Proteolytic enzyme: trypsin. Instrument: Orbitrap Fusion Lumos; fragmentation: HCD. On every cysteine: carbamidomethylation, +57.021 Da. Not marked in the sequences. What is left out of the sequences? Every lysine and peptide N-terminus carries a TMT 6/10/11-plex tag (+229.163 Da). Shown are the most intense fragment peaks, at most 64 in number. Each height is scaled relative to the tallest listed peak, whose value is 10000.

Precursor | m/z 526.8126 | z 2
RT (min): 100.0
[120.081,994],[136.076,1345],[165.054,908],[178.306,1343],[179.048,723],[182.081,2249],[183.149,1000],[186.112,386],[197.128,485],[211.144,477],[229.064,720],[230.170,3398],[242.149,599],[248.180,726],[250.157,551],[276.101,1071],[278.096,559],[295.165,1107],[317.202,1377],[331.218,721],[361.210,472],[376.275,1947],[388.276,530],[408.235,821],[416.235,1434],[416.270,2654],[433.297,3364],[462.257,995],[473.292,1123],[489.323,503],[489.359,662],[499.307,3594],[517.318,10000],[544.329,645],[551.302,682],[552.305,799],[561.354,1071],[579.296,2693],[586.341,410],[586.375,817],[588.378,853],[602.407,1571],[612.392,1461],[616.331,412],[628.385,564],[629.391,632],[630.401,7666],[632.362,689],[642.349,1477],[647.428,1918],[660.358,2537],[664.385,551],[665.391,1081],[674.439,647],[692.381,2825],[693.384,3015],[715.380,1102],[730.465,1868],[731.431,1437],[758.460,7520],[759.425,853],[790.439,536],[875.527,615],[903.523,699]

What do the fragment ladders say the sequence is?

From precursor m/z 526.8126 and charge 2+, the neutral mass comes to 1051.611 Da.

b ladder from the N-terminus, baseline proton = 1.007:
b1 317.202: +316.195 = S with the terminal +229.16
b2 416.270: +99.068 = V
b3 517.318: +101.048 = T
b4 630.401: +113.083 = L/I
b5 758.460: +128.059 = Q
Gap from the last b ion to MH+ - H2O: 276.15 = a mass that would fit L/I + Y

Together the steps give SVTLQ{276.15}, with each open stretch written as its mass. Each L may be isoleucine.

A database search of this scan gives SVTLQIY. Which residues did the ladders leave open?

Gap 276.15 -> IY (276.147)
Its calculated mass is 1051.612 Da, and the precursor gives 1051.611.

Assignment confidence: confident, 99%
Peak labels:
- y1, 182.081
- y2, 295.165
- b1, 317.202
- b2, 416.270
- b3, 517.318
- b4, 630.401
- b5, 758.460
- b3-H2O, 499.307
- b4-H2O, 612.392
- a2, 388.276
- a3, 489.323
- a4, 602.407
- a5, 730.465
- LQ internal, 242.149
- imm. Y, 136.076
- intact tag, 230.170